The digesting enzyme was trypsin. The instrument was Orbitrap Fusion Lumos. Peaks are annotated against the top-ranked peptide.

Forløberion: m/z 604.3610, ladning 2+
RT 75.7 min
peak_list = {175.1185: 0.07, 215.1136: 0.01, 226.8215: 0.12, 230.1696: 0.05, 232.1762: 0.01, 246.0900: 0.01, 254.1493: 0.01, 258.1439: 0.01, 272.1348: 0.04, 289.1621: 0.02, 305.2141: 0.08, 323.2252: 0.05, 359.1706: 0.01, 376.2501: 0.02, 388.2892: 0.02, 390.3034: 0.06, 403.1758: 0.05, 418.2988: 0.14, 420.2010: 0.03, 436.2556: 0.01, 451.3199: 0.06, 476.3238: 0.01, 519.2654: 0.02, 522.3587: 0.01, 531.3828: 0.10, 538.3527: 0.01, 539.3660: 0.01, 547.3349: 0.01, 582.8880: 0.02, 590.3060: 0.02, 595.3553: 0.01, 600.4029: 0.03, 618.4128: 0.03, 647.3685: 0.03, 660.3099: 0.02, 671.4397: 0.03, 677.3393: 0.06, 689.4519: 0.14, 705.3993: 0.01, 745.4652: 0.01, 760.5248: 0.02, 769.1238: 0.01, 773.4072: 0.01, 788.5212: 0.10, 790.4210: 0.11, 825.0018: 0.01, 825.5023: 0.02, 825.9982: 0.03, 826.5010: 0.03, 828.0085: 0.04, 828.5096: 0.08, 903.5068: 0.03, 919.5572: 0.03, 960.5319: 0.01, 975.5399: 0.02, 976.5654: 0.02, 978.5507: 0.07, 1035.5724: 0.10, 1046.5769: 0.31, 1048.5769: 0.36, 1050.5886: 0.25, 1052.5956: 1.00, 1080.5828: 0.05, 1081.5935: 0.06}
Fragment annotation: 175.1185: y1 +R, 289.1621: y3 +GG, 420.2010: y4 +M, 519.2654: y5 +V, 590.3060: y6 +A, 677.3393: y7 +S, 790.4210: y8 +I, 418.2988: b1 +[TMTpro]-L, 531.3828: b2 +I, 618.4128: b3 +S, 689.4519: b4 +A, 788.5212: b5 +V, 919.5572: b6 +M, 976.5654: b7 +G, 215.1136: y2-NH3, 272.1348: y3-NH3, 403.1758: y4-NH3, 660.3099: y7-NH3, 773.4072: y8-NH3, 600.4029: b3-H2O, 671.4397: b4-H2O, 390.3034: a1, 760.5248: a5, 595.3553: precursor-H2O++, 246.0900: internal MGG, 258.1439: internal SAV, 305.2141: intact tag
Peptide: [TMTpro]-LISAVMGGR, confident
Calculated monoisotopic mass: 1206.7079 Da | Error: -0.4 ppm | Explained intensity: 30% | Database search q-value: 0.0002 | Order taken from the database: none